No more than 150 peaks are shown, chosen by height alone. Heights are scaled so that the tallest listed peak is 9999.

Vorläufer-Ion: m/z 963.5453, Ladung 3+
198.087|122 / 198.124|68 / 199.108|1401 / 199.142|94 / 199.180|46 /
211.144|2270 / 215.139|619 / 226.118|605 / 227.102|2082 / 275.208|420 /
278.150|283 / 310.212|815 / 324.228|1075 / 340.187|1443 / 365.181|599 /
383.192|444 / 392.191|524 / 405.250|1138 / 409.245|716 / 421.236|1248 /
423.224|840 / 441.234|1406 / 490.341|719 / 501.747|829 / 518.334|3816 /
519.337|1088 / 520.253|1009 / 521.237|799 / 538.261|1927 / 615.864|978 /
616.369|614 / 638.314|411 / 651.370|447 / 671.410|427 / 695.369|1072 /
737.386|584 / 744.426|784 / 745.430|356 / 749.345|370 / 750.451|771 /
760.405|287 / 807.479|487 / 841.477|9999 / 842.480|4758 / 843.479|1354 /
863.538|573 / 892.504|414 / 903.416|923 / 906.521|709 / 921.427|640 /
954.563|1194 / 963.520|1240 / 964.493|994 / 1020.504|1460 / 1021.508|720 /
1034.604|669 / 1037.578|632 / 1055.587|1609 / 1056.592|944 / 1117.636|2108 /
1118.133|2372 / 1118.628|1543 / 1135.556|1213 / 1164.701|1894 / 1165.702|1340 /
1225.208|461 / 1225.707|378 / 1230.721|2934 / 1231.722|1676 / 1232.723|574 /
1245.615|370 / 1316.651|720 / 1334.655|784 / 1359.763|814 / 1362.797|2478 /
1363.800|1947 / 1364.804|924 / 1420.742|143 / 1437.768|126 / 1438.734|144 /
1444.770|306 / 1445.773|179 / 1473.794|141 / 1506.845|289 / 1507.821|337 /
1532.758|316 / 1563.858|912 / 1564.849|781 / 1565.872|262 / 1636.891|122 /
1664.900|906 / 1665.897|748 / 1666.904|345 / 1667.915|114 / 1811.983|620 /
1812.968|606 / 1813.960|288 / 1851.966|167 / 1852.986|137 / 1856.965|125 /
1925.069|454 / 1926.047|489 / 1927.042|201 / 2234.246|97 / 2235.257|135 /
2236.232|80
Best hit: LTPELTPLVLFTGFEPVQVQQYIKK
Chance of being right: 99%
PTMs: none
Error: +1.4 ppm
Bonds covered: 13 of 24
Fragment ions: 1230.721 is y10; 1118.133 is y19(2+) 13C; 1117.636 is y19(2+); 1231.722 is y10 13C; 1118.628 is y19(2+) 13C2; 340.187 is int. PEL; 441.234 is b4; 405.250 is int. YIK; 615.864 is y10(2+); 1563.858 is y13; 1664.900 is y14; 423.224 is b4-H2O; 310.212 is int. PLV; 1359.763 is y11; 1564.849 is y13 13C; 1665.897 is y14 13C; 1034.604 is y8; 1811.983 is y15; 215.139 is b2; 616.369 is y10(2+) 13C; 1232.723 is y10 13C2; 807.479 is y6; 1925.069 is y16; 651.370 is int. PELTPL; 671.410 is int. PLVLFT; 275.208 is y2; 1666.904 is y14 13C2; 1506.845 is y12; 2235.257 is y19 13C; 1667.915 is y14 13C3; 2234.246 is y19

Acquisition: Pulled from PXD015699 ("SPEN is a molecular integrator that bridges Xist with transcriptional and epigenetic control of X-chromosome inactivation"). Derived from Mus musculus. Recorded for this sample: material: nuclear extract; extract: GFP-trap immunoprecipitate. The digesting enzyme was trypsin. Tandem mass spectra were obtained on Q Exactive HF-X by means of HCD fragmentation.